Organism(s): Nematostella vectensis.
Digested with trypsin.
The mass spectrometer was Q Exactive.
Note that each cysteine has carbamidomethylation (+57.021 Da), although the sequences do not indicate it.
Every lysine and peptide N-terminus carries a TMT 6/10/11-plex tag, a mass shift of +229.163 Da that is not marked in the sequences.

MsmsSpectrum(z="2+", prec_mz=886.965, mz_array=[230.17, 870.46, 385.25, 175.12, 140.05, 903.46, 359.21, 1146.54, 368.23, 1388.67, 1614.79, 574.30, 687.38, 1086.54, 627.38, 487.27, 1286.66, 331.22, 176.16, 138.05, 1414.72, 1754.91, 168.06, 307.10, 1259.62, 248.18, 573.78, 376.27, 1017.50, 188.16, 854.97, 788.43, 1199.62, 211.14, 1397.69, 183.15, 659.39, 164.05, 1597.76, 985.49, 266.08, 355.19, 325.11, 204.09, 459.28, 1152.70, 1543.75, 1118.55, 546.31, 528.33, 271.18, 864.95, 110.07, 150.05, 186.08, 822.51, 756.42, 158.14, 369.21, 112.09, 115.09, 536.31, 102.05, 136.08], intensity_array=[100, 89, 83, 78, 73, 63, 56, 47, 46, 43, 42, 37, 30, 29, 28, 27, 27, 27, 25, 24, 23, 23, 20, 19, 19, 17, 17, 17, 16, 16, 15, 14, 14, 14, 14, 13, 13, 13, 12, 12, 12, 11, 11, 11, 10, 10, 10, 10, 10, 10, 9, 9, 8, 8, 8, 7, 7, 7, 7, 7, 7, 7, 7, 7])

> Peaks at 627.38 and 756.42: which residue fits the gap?
The gap is 129.04, which matches glutamate (E), residue mass 129.04.

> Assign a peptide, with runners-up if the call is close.
- EQSITDNEIEPLR: 99%

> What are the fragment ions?
intact tag 230.17, y7 870.46, y3 385.25, y1 175.12, b6 903.46, b1 359.21, b8 1146.54, y3-NH3 368.23, b10 1388.67, b3 574.30, b4 687.38, y9 1086.54, y5 627.38, b2 487.27, y11 1286.66, a1 331.22, y12 1414.72, b9 1259.62, b7 1017.50, b5 788.43, y10 1199.62, internal PL 211.14, y12-NH3 1397.69, internal PL-CO 183.15, a4 659.39, y8 985.49, a2 459.28, a8 1118.55, a3 546.31, y2-NH3 271.18, y6 756.42, imm R-NH3 112.09, imm E 102.05

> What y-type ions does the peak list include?
y1, y3, y5, y6, y7, y8, y9, y10, y11 and y12.